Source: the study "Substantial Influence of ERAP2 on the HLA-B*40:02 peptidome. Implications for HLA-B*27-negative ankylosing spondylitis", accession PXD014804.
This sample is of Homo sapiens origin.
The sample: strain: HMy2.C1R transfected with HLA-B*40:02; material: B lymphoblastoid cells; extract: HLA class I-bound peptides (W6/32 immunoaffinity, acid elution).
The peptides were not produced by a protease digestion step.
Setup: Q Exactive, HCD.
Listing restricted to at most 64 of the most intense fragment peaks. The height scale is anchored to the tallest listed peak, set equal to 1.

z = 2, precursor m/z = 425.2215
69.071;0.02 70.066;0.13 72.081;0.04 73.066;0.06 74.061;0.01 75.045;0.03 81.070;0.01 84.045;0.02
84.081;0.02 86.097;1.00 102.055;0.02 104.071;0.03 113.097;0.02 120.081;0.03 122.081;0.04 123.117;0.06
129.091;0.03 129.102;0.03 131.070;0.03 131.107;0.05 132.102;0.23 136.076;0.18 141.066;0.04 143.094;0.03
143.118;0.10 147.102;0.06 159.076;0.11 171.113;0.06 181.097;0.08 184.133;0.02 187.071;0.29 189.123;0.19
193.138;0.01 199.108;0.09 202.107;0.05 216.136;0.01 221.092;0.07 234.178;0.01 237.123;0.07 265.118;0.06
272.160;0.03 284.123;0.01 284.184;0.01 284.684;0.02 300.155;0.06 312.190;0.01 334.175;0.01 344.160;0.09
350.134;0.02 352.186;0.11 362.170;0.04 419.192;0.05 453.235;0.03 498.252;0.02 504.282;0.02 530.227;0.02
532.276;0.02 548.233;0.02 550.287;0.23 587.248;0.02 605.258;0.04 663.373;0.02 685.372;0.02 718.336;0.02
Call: GEIPTYGL - 0.99
Chemical formula: C39H60N8O13 | Intensity explained: 76% | Backbone bonds with an ion: 6 of 7 | Species: Homo sapiens | Precursor neutral mass: 848.428 Da
Fragment assignments: 86.097 L/I immonium; 187.071 b2+; 550.287 y5+; 132.102 y1+; 189.123 y2+; 136.076 Y immonium; 70.066 P immonium; 352.186 y3+; 159.076 a2+; 199.108 int. PT; 344.160 int. PTY-H2O; 181.097 int. PT-H2O; 221.092 int. YG; 237.123 int. TY-CO; 171.113 y2-H2O+; 265.118 int. TY; 300.155 b3+; 419.192 int. PTYG; 362.170 int. PTY; 272.160 a3+; 453.235 y4+; 532.276 y5-H2O+; 663.373 y6+; 102.055 E immonium; 84.045 E-H2O immonium; 718.336 b7+; 498.252 b5+; 74.061 T immonium; 334.175 y3-H2O+; 312.190 int. IPT